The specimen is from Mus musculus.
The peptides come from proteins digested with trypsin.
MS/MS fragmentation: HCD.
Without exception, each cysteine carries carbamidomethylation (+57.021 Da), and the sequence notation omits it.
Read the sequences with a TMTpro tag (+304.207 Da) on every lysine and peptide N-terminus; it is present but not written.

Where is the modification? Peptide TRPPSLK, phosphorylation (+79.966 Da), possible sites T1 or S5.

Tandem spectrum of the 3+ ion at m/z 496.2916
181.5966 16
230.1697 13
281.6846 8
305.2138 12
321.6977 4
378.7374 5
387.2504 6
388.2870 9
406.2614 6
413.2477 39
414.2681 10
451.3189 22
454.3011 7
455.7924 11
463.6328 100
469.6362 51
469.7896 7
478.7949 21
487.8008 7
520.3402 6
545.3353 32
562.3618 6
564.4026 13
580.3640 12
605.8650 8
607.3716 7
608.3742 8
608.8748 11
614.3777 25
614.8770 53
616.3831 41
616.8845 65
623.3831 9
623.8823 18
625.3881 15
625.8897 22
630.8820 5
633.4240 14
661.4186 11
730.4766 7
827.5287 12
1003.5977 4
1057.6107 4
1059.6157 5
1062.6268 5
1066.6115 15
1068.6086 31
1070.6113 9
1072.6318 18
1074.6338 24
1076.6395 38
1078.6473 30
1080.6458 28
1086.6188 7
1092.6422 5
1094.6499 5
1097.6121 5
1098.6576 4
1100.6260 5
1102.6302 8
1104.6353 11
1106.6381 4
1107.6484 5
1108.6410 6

The modification is located at S5, i.e. TRPPS(ph)LK. Localization to S5 is in line with b2++ at 281.6846, b1 at 406.2614 and b2 at 562.3618; localization to T1 is not.

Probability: 99%
Fragment ions:
y1: 451.3189
y2: 564.4026
b1: 406.2614
b2: 562.3618
b2++: 281.6846
b4++: 378.7374
y3-H3PO4: 633.4240
y4-H3PO4: 730.4766
y5-H3PO4: 827.5287
y5-H3PO4++: 414.2681
b2-NH3: 545.3353
b3-NH3++: 321.6977
b5-H3PO4++: 413.2477
b6-H3PO4++: 469.7896
precursor-H3PO4+++: 463.6328
tag ion: 305.2138